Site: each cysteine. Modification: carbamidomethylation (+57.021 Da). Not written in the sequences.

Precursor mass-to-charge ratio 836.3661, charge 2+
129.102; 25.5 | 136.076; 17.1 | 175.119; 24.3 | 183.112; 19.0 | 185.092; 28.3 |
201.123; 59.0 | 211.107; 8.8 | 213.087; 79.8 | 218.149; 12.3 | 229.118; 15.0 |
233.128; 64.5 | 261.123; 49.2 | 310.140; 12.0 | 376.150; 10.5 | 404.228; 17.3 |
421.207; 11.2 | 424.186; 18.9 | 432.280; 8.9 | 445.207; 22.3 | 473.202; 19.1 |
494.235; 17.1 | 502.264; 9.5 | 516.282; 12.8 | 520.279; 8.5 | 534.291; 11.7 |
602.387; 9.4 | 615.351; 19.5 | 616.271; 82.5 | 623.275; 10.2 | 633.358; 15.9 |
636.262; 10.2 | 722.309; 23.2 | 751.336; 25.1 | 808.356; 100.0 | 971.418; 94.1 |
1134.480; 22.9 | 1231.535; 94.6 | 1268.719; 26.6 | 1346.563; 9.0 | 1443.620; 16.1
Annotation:
y(8)	808.356
y(11)	1231.535
y(9)	971.418
y(11)++	616.271
int. PD	213.087
int. PY-CO	233.128
a(2)	201.123
int. PY	261.123
int. PD-CO	185.092
y(7)	751.336
y(1)	175.119
y(13)++	722.309
y(10)	1134.480
int. PDPY	473.202
int. PYY	424.186
imm. Y	136.076
y(4)	494.235
y(13)	1443.620
b(2)	229.118
int. PDP	310.140
int. DPY	376.150
int. PDPYY	636.262
y(5)	623.275
y(12)	1346.563
b(2)-H2O	211.107
Call: EVPDPYYGGAEGFDR
Chance of being right: 0.99
Alternative assignments: -
Mods: none
Elemental formula: C75H102N18O26
Precursor error: -2.2 ppm
Intensity explained: 80%
Bond coverage: 10 of 14
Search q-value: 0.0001
Residues whose order the peaks leave open: E1-V2, G9-A10, G12-D14

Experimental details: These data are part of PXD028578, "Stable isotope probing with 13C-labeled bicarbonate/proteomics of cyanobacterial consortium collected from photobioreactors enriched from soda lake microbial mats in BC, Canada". Experimental condition: organism: cyanobacterial consortium (Candidatus Phormidium alkaliphilum with heterotrophic bacteria); material: cell pellet; treatment: 13C-bicarbonate (2% 13C); setting: stirred photobioreactor, 16:8 h light:dark. The digest was prepared with trypsin. The spectra come from Q Exactive, and fragmentation was by HCD.